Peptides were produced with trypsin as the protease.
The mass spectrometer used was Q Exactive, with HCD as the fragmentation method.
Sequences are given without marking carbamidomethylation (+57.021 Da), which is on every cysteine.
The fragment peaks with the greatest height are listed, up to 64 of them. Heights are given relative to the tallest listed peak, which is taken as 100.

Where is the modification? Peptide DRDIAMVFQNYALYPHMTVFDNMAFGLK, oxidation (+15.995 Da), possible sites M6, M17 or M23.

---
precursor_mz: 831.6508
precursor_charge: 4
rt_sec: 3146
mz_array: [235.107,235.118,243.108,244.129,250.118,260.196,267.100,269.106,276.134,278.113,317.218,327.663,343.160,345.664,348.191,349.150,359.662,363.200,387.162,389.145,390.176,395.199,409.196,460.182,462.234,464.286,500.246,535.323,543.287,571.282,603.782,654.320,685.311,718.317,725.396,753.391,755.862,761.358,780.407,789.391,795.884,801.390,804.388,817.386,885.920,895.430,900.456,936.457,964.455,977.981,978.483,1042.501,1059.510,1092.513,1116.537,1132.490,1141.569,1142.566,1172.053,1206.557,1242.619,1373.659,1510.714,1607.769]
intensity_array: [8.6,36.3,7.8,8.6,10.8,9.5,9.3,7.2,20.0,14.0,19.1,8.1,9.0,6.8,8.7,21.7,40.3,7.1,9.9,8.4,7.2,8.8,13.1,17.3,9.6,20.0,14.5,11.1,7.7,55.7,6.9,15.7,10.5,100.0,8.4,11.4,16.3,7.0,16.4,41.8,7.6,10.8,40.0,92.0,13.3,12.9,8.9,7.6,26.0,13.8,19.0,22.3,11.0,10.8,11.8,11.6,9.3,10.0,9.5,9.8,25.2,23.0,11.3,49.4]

The modification is assigned to M6: DRDIAM(ox)VFQNYALYPHMTVFDNMAFGLK. The signal assigned to b6 at 718.317, b7 at 817.386 and y14 at 1607.769 is compatible with M6 and not with M17. Putting the modification on M6 matches b6 at 718.317, b7 at 817.386 and y14 at 1607.769; putting it on M23 does not.

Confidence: 99%
Labelled peaks: 260.196 -> y2 +LK, 317.218 -> y3 +G, 464.286 -> y4 +F, 535.323 -> y5 +A, 780.407 -> y7 +NM, 895.430 -> y8 +D, 1042.501 -> y9 +F, 1141.569 -> y10 +V, 1242.619 -> y11 +T, 1373.659 -> y12 +M, 1510.714 -> y13 +H, 755.862 -> y13^2+, 1607.769 -> y14 +P, 804.388 -> y14^2+, 885.920 -> y15^2+ +Y, 977.981 -> y17^2+ +AL, 1059.510 -> y18^2+ +Y, 1116.537 -> y19^2+ +N, 387.162 -> b3 +DRD, 500.246 -> b4 +I, 571.282 -> b5 +A, 718.317 -> b6 +M(ox), 359.662 -> b6^2+, 817.386 -> b7 +V, 409.196 -> b7^2+, 964.455 -> b8 +F, 1092.513 -> b9 +Q, 1206.557 -> b10 +N, 603.782 -> b10^2+, 685.311 -> b11^2+ +Y, 761.358 -> b19^3+, 1172.053 -> y20-17^2+, 654.320 -> b6-64, 753.391 -> b7-64, 900.456 -> b8-64, 543.287 -> a5, 789.391 -> a7, 936.457 -> a8, 235.107 -> int YA, 235.118 -> int PH, 243.108 -> int QN, 250.118 -> int NY-28, 269.106 -> int HM, 276.134 -> int FQ, 278.113 -> int NY, 348.191 -> int YAL, 349.150 -> int NYA, 390.176 -> int FQN, 462.234 -> int NYAL, 978.483 -> y17^2+ M+1, 1142.566 -> y10 M+1